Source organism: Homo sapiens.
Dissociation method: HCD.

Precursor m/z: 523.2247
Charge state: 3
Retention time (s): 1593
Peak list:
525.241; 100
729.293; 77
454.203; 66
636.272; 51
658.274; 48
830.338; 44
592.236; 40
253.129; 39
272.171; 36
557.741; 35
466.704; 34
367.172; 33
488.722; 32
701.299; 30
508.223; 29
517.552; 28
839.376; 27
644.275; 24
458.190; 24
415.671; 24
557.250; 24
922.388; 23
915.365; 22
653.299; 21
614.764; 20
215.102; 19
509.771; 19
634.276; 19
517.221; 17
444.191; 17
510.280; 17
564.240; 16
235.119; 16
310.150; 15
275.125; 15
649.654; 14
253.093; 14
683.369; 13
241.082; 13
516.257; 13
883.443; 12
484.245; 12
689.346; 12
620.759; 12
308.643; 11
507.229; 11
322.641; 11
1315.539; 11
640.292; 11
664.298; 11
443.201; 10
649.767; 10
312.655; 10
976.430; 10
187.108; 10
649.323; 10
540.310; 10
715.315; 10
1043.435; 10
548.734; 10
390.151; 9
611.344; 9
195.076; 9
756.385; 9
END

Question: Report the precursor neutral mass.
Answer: The calculation (m/z − 1.00728) × 3 returns 1566.652 Da.

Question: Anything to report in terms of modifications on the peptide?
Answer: Yes. To be listed: cyclisation to pyroglutamate on the N-terminus.

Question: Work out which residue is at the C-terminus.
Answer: Histidine, i.e. H.

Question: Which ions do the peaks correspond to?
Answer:
ion	m/z
y2	253.129
y3	310.150
y4	367.172
y5	454.203
y6	525.241
y7	653.299
y8	839.376
y9	976.430
y9^2	488.722
y10^2	557.250
y11^2	614.764
y12^2	664.298
y12^3	443.201
b2	241.082
b5	592.236
b6	729.293
b7	915.365
b7^2	458.190
b8	1043.435
b9^2	557.741
b12	1315.539
b12^2	658.274
y2-H2O	235.119
y6-H2O	507.229
y7-NH3	636.272
b9-H2O^2	548.734
b11-H2O^2	620.759
b12-NH3^2	649.767
a5	564.240
a6	701.299
precursor-H2O^3	517.221
precursor-NH3^3	517.552
int VD-CO	187.108
int VD	215.102
int DH	253.093
int HH	275.125
int DHH	390.151

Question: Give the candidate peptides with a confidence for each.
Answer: (pyro)-QEVDHHWQASGGPH, high, 99%